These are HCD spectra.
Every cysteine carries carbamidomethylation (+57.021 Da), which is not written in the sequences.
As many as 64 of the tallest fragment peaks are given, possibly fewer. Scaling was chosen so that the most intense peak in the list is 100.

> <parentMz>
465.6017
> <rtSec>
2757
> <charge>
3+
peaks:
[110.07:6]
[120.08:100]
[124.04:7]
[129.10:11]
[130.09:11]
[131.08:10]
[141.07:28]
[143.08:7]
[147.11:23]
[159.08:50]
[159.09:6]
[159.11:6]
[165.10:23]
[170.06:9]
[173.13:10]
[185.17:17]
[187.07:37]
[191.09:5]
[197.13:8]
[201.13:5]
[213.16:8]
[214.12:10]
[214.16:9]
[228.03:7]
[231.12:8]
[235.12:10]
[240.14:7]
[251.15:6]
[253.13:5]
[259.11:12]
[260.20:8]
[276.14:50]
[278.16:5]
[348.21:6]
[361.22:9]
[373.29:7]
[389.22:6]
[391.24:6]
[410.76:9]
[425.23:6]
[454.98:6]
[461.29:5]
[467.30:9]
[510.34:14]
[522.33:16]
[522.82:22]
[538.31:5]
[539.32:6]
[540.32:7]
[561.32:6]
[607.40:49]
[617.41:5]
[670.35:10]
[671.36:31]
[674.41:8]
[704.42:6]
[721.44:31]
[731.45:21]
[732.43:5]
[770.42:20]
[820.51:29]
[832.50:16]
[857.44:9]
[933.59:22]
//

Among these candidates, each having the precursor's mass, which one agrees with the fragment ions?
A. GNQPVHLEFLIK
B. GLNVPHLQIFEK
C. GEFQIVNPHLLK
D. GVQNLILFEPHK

C, that is, GEFQIVNPHLLK. Matching b and y ions: 3 for A, 2 for B, 12 for C and 2 for D.

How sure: 0.99
Marked peaks: y1 = 147.11 | y2 = 260.20 | y3 = 373.29 | y4 = 510.34 | y5 = 607.40 | y6 = 721.44 | y6++ = 361.22 | y7 = 820.51 | y7++ = 410.76 | y8 = 933.59 | y8++ = 467.30 | b2 = 187.07 | y1-H2O = 129.10 | y1-NH3 = 130.09 | y6-NH3 = 704.42 | y9-NH3++ = 522.82 | a2 = 159.08 | internal-IV-CO = 185.17 | internal-IV = 213.16 | internal-VN = 214.12 | internal-PH = 235.12 | internal-HL = 251.15 | internal-FQ = 276.14 | internal-PHL = 348.21 | internal-FQI = 389.22 | internal-PHLL = 461.29 | Imm-H = 110.07 | Imm-F = 120.08